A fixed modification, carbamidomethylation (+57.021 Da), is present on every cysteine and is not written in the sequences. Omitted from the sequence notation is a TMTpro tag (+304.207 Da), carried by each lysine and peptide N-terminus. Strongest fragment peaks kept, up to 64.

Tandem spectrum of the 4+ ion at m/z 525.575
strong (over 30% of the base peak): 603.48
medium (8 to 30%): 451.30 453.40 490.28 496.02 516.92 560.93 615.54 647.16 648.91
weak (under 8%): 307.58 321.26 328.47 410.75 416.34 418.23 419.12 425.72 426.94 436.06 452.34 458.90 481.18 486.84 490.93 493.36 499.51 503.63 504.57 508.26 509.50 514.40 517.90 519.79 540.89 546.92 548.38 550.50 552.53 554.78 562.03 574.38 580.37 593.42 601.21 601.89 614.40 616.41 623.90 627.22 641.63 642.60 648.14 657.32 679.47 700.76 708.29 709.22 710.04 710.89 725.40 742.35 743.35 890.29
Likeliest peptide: IKELHQQYK (prob. 0.99)
Mods: only the fixed ones
Chemical formula: C78[13C]21H162N18[15N]6O24
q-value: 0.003
Protein match: Lysine-specific histone demethylase 1A (KDM1A, O60341)
Observed mass: 2098.271 Da
Order not fixed by the main ion series: I1-E3
Assigned peaks: 490.28 [b3++ or b7-H2O+++], 615.54 [b5++], 451.30 [y1], 496.02 [b7+++ or y5-NH3++], 560.93 [y6++], 453.40 [b6+++], 614.40 [y2], 546.92 [b4++], 742.35 [y3], 743.35 [y3 iso1], 452.34 [y1 iso1]

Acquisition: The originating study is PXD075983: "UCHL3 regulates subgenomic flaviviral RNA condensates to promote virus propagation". organism=Homo sapiens. The sample: strain: HEK293; material: streptavidin pulldown of cell lysate; extract: biotinylated proteins (BASU proximity labelling, streptavidin enrichment); mixed conditions: ZIKV sfRNA-BoxB or control RNA motif, Zika virus or mock infection. The protease used was trypsin. The measurements used Q Exactive HF as the mass spectrometer and CID for fragmentation. Fragments were measured at unit resolution, so match them within 0.5 m/z.